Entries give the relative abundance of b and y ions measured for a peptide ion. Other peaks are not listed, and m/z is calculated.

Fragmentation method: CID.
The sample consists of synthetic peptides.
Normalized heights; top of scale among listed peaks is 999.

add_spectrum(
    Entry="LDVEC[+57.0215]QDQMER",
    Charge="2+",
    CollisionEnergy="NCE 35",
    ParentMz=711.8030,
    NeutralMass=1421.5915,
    peaks=[(229.118, 90, "b2"), (304.162, 130, "y2"), (328.187, 120, "b3"), (339.647, 30, "y5(2+)"), (403.677, 40, "y6(2+)"), (435.202, 370, "y3"), (457.229, 220, "b4"), (483.692, 160, "y7(2+)"), (548.213, 120, "y8(2+)"), (563.261, 250, "y4"), (597.748, 759, "y9(2+)"), (617.260, 110, "b5"), (655.261, 80, "y10(2+)"), (678.288, 539, "y5"), (745.319, 140, "b6"), (806.346, 350, "y6"), (860.345, 190, "b7"), (966.377, 999, "y7"), (988.404, 210, "b8"), (1095.419, 569, "y8"), (1119.445, 170, "b9"), (1194.488, 90, "y9"), (1248.487, 190, "b10"), (1309.515, 30, "y10")]
)

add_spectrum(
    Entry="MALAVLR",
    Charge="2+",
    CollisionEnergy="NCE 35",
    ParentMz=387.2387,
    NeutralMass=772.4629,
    peaks=[(175.119, 440, "y1"), (203.085, 599, "b2"), (286.200, 160, "y5(2+)"), (288.203, 120, "y2"), (316.169, 400, "b3"), (458.309, 659, "y4"), (486.274, 60, "b5"), (571.393, 999, "y5"), (599.359, 20, "b6"), (642.430, 350, "y6")]
)

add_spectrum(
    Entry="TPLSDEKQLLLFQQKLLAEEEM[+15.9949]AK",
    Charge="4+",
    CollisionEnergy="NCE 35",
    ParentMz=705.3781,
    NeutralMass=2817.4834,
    peaks=[(312.192, 50, "b3"), (365.185, 30, "y3"), (376.660, 10, "y6(2+)"), (399.224, 20, "b4"), (412.179, 50, "y7(2+)"), (450.227, 20, "b8(2+)"), (468.721, 30, "y8(2+)"), (478.582, 10, "y12(3+)"), (494.228, 110, "y4"), (506.769, 80, "b9(2+)"), (514.251, 90, "b5"), (525.263, 20, "y9(2+)"), (527.604, 60, "y13(3+)"), (563.311, 170, "b10(2+)"), (565.299, 60, "y14(3+)"), (589.310, 70, "y10(2+)"), (590.665, 90, "b15(3+)"), (602.994, 30, "y15(3+)"), (619.853, 210, "b11(2+)"), (623.271, 260, "y5"), (628.359, 360, "b16(3+)"), (643.293, 90, "b6"), (653.340, 100, "y11(2+)"), (666.054, 250, "b17(3+)"), (683.375, 50, "y17(3+)"), (689.733, 150, "b18(3+)"), (693.387, 110, "b12(2+)"), (717.369, 110, "y12(2+)"), (726.073, 30, "y18(3+)"), (732.747, 140, "b19(3+)"), (752.313, 330, "y6"), (757.417, 100, "b13(2+)"), (769.087, 290, "y19(3+)"), (771.388, 110, "b7"), (775.762, 90, "b20(3+)"), (790.903, 999, "y13(2+)"), (807.430, 110, "y20(3+)"), (818.776, 40, "b21(3+)"), (821.446, 130, "b14(2+)"), (823.350, 559, "y7"), (836.440, 480, "y21(3+)"), (847.445, 949, "y14(2+)"), (874.135, 160, "y22(3+)"), (885.493, 320, "b15(2+)"), (891.467, 60, "b23(3+)"), (899.447, 60, "b8"), (903.987, 370, "y15(2+)"), (906.486, 60, "y23(3+)"), (936.434, 220, "y8"), (942.035, 549, "b16(2+)"), (960.529, 130, "y16(2+)"), (998.578, 290, "b17(2+)"), (1012.531, 70, "b9"), (1024.558, 50, "y17(2+)"), (1034.096, 140, "b18(2+)"), (1049.518, 70, "y9"), (1098.617, 40, "b19(2+)"), (1125.615, 90, "b10"), (1177.613, 10, "y10"), (1238.699, 50, "b11"), (1385.767, 10, "b12")]
)

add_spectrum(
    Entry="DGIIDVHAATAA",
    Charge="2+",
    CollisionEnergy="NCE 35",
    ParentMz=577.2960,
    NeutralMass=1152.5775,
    peaks=[(173.056, 43, "b2"), (262.140, 129, "y3"), (286.140, 398, "b3"), (333.177, 21, "y4"), (375.693, 11, "b7(2+)"), (399.224, 172, "b4"), (404.214, 32, "y5"), (411.211, 21, "b8(2+)"), (434.730, 107, "y9(2+)"), (446.730, 54, "b9(2+)"), (491.272, 97, "y10(2+)"), (497.254, 247, "b10(2+)"), (514.251, 172, "b5"), (519.783, 75, "y11(2+)"), (532.772, 763, "b11(2+)"), (541.273, 236, "y6"), (613.319, 75, "b6"), (640.341, 129, "y7"), (750.378, 43, "b7"), (755.368, 505, "y8"), (821.415, 75, "b8"), (868.452, 999, "y9"), (892.452, 440, "b9"), (993.500, 398, "b10"), (1064.537, 21, "b11")]
)

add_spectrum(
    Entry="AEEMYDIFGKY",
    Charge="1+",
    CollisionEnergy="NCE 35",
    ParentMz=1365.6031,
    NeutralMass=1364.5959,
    peaks=[(461.170, 180, "b4"), (514.266, 539, "y4"), (624.233, 190, "b5"), (627.350, 569, "y5"), (739.260, 719, "b6"), (742.377, 480, "y6"), (852.344, 999, "b7"), (905.440, 310, "y7"), (999.413, 729, "b8"), (1036.481, 539, "y8"), (1056.434, 420, "b9"), (1165.523, 679, "y9"), (1184.529, 340, "b10"), (1294.566, 40, "y10")]
)

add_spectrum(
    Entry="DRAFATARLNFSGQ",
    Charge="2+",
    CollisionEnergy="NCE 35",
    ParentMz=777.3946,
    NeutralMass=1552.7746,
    peaks=[(343.172, 10, "b3"), (445.236, 20, "b8(2+)"), (501.778, 20, "b9(2+)"), (552.241, 30, "y5"), (558.799, 20, "b10(2+)"), (561.278, 30, "b5"), (632.333, 20, "b11(2+)"), (641.831, 10, "y12(2+)"), (662.326, 30, "b6"), (665.325, 10, "y6"), (675.849, 30, "b12(2+)"), (704.360, 170, "b13(2+)"), (719.881, 999, "y13(2+)"), (733.363, 30, "b7"), (821.426, 20, "y7"), (892.464, 20, "y8"), (993.511, 40, "y9"), (1064.548, 40, "y10"), (1211.617, 40, "y11"), (1282.654, 50, "y12"), (1407.713, 30, "b13")]
)

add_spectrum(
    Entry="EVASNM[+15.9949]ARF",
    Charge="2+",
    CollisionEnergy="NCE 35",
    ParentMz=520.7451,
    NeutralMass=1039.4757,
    peaks=[(166.086, 164, "y1"), (229.118, 96, "b2"), (300.155, 27, "b3"), (322.187, 192, "y2"), (327.655, 41, "y5(2+)"), (371.171, 301, "y6(2+)"), (387.187, 14, "b4"), (393.224, 274, "y3"), (406.690, 999, "y7(2+)"), (438.206, 370, "b8(2+)"), (540.260, 205, "y4"), (648.266, 27, "b6"), (654.303, 274, "y5"), (719.303, 14, "b7"), (741.335, 342, "y6"), (812.372, 479, "y7"), (875.404, 41, "b8")]
)

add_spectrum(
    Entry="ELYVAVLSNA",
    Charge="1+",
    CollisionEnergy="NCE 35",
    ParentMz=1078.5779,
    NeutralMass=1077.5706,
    peaks=[(406.197, 10, "b3"), (503.282, 50, "y5"), (505.266, 30, "b4"), (574.320, 90, "y6"), (576.303, 180, "b5"), (673.388, 50, "y7"), (675.371, 639, "b6"), (788.455, 999, "b7"), (836.451, 60, "y8"), (875.487, 539, "b8"), (949.535, 20, "y9"), (989.530, 490, "b9")]
)

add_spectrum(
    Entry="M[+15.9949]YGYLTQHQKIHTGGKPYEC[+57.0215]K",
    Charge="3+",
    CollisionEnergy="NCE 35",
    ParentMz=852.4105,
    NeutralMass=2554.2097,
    peaks=[(307.143, 200, "y2"), (311.106, 100, "b2"), (368.127, 100, "b3"), (436.186, 33, "y3"), (441.213, 33, "y7(2+)"), (469.724, 67, "y8(2+)"), (520.247, 67, "y9(2+)"), (531.191, 100, "b4"), (588.777, 166, "y10(2+)"), (599.249, 67, "y4"), (633.800, 67, "b10(2+)"), (644.275, 133, "b5"), (645.319, 100, "y11(2+)"), (690.342, 166, "b11(2+)"), (696.302, 300, "y5"), (709.366, 166, "y12(2+)"), (745.323, 366, "b6"), (758.872, 166, "b12(2+)"), (773.396, 166, "y13(2+)"), (809.396, 599, "b13(2+)"), (824.397, 300, "y6"), (837.906, 300, "b14(2+)"), (841.925, 300, "y14(2+)"), (866.417, 33, "b15(2+)"), (873.381, 33, "b7"), (881.419, 100, "y7"), (930.465, 266, "b16(2+)"), (938.440, 200, "y8"), (956.478, 599, "y16(2+)"), (978.991, 100, "b17(2+)"), (1010.440, 100, "b8"), (1013.020, 699, "y17(2+)"), (1039.488, 400, "y9"), (1060.523, 67, "b18(2+)"), (1094.552, 433, "y18(2+)"), (1123.063, 999, "y19(2+)"), (1125.044, 766, "b19(2+)"), (1138.499, 100, "b9"), (1176.547, 200, "y10"), (1205.059, 266, "b20(2+)"), (1266.594, 67, "b10"), (1289.631, 100, "y11"), (1379.678, 100, "b11")]
)

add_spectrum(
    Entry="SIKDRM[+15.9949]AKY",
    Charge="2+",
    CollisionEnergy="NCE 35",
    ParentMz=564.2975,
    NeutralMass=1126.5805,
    peaks=[(182.081, 10, "y1"), (201.123, 30, "b2"), (310.176, 50, "y2"), (329.218, 20, "b3"), (374.195, 180, "b6(2+)"), (381.213, 10, "y3"), (409.713, 30, "b7(2+)"), (444.245, 160, "b4"), (464.239, 380, "y7(2+)"), (473.761, 999, "b8(2+)"), (520.781, 20, "y8(2+)"), (528.249, 20, "y4"), (600.346, 20, "b5"), (684.350, 160, "y5"), (747.382, 40, "b6"), (799.377, 100, "y6"), (818.419, 110, "b7"), (927.472, 70, "y7"), (946.514, 10, "b8")]
)

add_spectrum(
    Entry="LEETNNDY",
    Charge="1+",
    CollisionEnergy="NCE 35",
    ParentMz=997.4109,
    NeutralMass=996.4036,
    peaks=[(372.177, 20, "b3"), (411.151, 50, "y3"), (473.224, 40, "b4"), (525.194, 80, "y4"), (587.267, 90, "b5"), (626.242, 190, "y5"), (701.310, 220, "b6"), (755.284, 260, "y6"), (816.337, 999, "b7"), (884.327, 30, "y7")]
)

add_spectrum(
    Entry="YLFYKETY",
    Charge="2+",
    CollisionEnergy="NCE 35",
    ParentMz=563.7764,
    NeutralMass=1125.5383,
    peaks=[(182.081, 70, "y1"), (270.637, 130, "y4(2+)"), (277.155, 320, "b2"), (283.129, 20, "y2"), (424.223, 120, "b3"), (425.703, 60, "y6(2+)"), (473.239, 270, "b7(2+)"), (482.245, 20, "y7(2+)"), (540.266, 70, "y4"), (587.286, 20, "b4"), (703.330, 240, "y5"), (844.424, 30, "b6"), (850.398, 999, "y6"), (945.472, 180, "b7"), (963.482, 20, "y7")]
)

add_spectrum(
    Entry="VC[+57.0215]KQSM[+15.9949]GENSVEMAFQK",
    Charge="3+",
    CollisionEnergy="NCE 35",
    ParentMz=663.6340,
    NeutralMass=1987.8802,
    peaks=[(211.624, 10, "y3(2+)"), (258.634, 30, "b4(2+)"), (260.106, 80, "b2"), (275.171, 40, "y2"), (312.662, 10, "y5(2+)"), (375.667, 20, "b6(2+)"), (377.184, 20, "y6(2+)"), (388.201, 80, "b3"), (404.178, 20, "b7(2+)"), (422.240, 150, "y3"), (468.699, 90, "b8(2+)"), (470.234, 20, "y8(2+)"), (493.277, 150, "y4"), (516.260, 80, "b4"), (525.721, 250, "b9(2+)"), (527.255, 50, "y9(2+)"), (569.237, 240, "b10(2+)"), (591.777, 20, "y10(2+)"), (603.292, 50, "b5"), (618.771, 310, "b11(2+)"), (620.287, 90, "y11(2+)"), (624.317, 280, "y5"), (683.292, 130, "b12(2+)"), (693.805, 40, "y12(2+)"), (737.321, 40, "y13(2+)"), (748.813, 70, "b13(2+)"), (750.327, 90, "b6"), (753.360, 999, "y6"), (784.331, 110, "b14(2+)"), (801.350, 90, "y14(2+)"), (807.349, 30, "b7"), (852.428, 280, "y7"), (857.865, 50, "b15(2+)"), (865.398, 410, "y15(2+)"), (921.895, 70, "b16(2+)"), (936.391, 100, "b8"), (939.460, 190, "y8"), (945.413, 140, "y16(2+)"), (1050.434, 40, "b9"), (1053.503, 120, "y9"), (1137.466, 10, "b10"), (1236.535, 10, "b11"), (1239.567, 10, "y11")]
)

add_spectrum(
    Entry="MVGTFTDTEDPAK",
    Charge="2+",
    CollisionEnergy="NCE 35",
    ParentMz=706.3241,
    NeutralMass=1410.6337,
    peaks=[(231.116, 120, "b2"), (288.138, 60, "b3"), (315.203, 220, "y3"), (389.185, 110, "b4"), (430.230, 110, "y4"), (512.235, 50, "y9(2+)"), (536.254, 90, "b5"), (559.272, 80, "y5"), (562.759, 20, "y10(2+)"), (591.270, 150, "y11(2+)"), (637.301, 50, "b6"), (640.804, 180, "y12(2+)"), (660.320, 170, "y6"), (752.328, 90, "b7"), (775.347, 260, "y7"), (853.376, 40, "b8"), (876.395, 699, "y8"), (982.419, 70, "b9"), (1023.463, 599, "y9"), (1097.446, 250, "b10"), (1124.511, 120, "y10"), (1181.532, 999, "y11"), (1265.535, 60, "b12"), (1280.600, 40, "y12")]
)